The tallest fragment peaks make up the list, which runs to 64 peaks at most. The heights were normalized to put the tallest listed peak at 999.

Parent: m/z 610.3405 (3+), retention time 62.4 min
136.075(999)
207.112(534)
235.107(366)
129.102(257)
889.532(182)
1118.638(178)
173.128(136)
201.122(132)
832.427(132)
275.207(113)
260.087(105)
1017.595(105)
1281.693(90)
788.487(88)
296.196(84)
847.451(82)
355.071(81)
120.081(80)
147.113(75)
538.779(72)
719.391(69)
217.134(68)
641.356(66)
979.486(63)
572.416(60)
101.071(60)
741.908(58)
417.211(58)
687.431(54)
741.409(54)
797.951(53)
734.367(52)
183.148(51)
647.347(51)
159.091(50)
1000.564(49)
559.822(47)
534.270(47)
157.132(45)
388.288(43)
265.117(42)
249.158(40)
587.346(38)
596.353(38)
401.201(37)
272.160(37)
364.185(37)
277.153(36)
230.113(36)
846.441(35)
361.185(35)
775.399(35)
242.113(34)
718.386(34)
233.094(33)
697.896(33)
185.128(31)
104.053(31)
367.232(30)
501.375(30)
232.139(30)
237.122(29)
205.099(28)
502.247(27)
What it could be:
  YALSLYTQTTDALIKK (0.99)
Mods: none; Share of listed intensity explained: 74%; Bond coverage: 14 of 15; Measured neutral mass: 1828.000 Da
Labelled peaks: {"y(1)": 147.113, "y(2)": 275.207, "y(3)": 388.288, "y(4)": 501.375, "y(5)": 572.416, "y(6)": 687.431, "y(7)": 788.487, "y(8)": 889.532, "y(9)": 1017.595, "y(10)": 1118.638, "y(10)^2+": 559.822, "y(11)": 1281.693, "y(11)^2+": 641.356, "y(12)^2+": 697.896, "y(13)^2+": 741.409, "y(14)^2+": 797.951, "b(2)": 235.107, "y(1)-H2O": 129.102, "y(9)-NH3": 1000.564, "b(4)-H2O": 417.211, "a(2)": 207.112, "internal-AL-CO": 157.132, "internal-LS-CO": 173.128, "internal-AL": 185.128, "internal-LS": 201.122, "internal-TQ": 230.113, "internal-YT-CO": 237.122, "internal-LY-CO": 249.158, "internal-YT": 265.117, "internal-ALS": 272.160, "internal-LY": 277.153, "internal-SLY": 364.185, "internal-TDAL": 401.201, "imm. Q": 101.071, "imm. Y": 136.075, "y(13)^2+ M+1": 741.908}

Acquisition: The study covers Mus musculus and Rattus norvegicus. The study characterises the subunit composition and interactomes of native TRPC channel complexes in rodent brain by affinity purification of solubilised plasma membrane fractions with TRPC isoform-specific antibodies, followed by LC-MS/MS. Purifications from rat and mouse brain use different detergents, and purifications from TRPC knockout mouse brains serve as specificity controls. Experimental condition: material: brain plasma membrane-enriched fraction; genotype: TRPC1 knockout; treatment: affinity purification with anti-TRPC1 antibodies (1A+1B); extract: solubilised in ComplexioLyte CL-91. The protein sample was treated with trypsin for digestion.